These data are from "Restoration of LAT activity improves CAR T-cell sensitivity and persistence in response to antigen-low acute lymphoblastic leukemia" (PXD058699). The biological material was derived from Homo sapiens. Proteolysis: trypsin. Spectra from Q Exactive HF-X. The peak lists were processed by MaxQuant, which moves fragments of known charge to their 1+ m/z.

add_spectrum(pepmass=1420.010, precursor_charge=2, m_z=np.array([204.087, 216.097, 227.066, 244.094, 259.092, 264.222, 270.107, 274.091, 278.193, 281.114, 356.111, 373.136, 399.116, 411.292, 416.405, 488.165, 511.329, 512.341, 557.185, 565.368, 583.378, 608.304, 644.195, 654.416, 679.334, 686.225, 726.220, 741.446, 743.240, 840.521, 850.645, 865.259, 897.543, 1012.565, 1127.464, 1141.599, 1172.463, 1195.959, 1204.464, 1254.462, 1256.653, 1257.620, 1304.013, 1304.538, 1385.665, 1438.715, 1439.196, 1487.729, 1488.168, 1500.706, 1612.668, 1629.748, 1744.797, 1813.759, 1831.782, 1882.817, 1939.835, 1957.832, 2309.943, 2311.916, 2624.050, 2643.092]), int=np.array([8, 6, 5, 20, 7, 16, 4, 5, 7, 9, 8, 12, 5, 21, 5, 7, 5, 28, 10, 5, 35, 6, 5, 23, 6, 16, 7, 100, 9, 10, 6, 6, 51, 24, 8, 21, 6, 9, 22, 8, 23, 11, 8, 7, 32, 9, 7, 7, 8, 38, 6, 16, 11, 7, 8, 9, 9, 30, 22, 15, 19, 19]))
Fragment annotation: 264.222 y2, 411.292 y3, 512.341 y4, 583.378 y5, 654.416 y6, 741.446 y7, 840.521 y8, 897.543 y9, 1012.565 y10, 1141.599 y11, 1385.665 y13, 1500.706 y14, 1629.748 y15, 1744.797 y16, 244.094 b2, 373.136 b3, 488.165 b4, 565.368 y5-H2O, 1957.832 y19-H3PO4, 1127.464 y21-H3PO4 2+, 227.066 b2-NH3, 356.111 b3-NH3, 557.185 b5-H3PO4, 686.225 b6-H3PO4, 216.097 a2, 259.092 EE internal
Potential peptides:
1) NEEDS[Phospho]EGS[Phospho]SDEDEDEDGVSAATFLK[Label:2H(4)] 70%
2) NEEDS[Phospho]EGSS[Phospho]DEDEDEDGVSAATFLK[Label:2H(4)] 25%
The fragments leave the site open.
Observed mass: 2838.005 Da